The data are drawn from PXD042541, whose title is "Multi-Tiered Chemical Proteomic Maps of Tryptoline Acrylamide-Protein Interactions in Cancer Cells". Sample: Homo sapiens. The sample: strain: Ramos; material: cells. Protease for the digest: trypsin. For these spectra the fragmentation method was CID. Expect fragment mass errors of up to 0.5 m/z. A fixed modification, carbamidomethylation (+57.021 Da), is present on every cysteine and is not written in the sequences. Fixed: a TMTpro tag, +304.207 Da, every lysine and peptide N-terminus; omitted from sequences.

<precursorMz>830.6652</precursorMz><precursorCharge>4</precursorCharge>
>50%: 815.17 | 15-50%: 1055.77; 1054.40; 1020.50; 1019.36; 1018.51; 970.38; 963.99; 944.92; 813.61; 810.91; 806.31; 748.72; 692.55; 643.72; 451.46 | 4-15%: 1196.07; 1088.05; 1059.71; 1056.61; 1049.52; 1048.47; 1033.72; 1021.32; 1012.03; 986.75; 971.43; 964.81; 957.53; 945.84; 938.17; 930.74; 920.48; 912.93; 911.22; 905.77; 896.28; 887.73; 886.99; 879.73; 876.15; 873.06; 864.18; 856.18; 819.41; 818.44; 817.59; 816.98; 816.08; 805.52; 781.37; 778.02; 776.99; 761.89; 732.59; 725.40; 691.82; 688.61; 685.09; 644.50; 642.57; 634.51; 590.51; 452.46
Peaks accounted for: y8 (1059.71), y14^2 (912.93), b3 +GLD (590.51), b9^2 (642.57), b10^2 +V (691.82), b11^2 +I (748.72), b12^2 +N (805.52), b13^2 +Y (886.99), b14^2 +D (944.92), b7 or b15^2 (1018.51)
First choice: GLDFPAIQHVINYDM[+15.9949]PEEIENYVHR
Probability: 99%
Alternative assignments: -
Calculated monoisotopic mass: 3318.6304 Da
Precursor error: +0.4 ppm
Explained intensity: 19%
Protein match: Probable ATP-dependent RNA helicase DDX41 (DDX41, Q9UJV9)
Stretches of unproven order: G1-D3, F4-H9, M15-E17, E18-R25